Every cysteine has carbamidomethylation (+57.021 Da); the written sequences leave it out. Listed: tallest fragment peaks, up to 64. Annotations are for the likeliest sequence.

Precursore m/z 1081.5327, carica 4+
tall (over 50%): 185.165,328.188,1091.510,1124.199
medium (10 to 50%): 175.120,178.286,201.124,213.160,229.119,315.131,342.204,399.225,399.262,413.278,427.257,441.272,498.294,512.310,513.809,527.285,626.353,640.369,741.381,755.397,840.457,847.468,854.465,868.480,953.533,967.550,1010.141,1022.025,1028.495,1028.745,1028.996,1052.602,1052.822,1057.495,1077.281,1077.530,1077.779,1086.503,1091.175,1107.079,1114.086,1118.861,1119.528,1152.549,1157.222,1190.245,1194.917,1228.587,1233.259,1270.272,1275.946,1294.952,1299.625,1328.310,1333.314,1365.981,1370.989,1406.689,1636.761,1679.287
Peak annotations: no ion series assigned
Plausible peptides: unassigned
Measured neutral mass: 4322.102 Da

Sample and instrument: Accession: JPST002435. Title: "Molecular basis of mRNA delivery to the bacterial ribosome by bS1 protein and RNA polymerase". Sample from Escherichia coli. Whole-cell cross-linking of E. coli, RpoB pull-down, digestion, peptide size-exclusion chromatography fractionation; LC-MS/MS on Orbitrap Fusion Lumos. Experimental condition: fraction: peptide SEC fraction 5. Protease: trypsin. For these measurements the instrument was Orbitrap Fusion Lumos and fragmentation was done by HCD.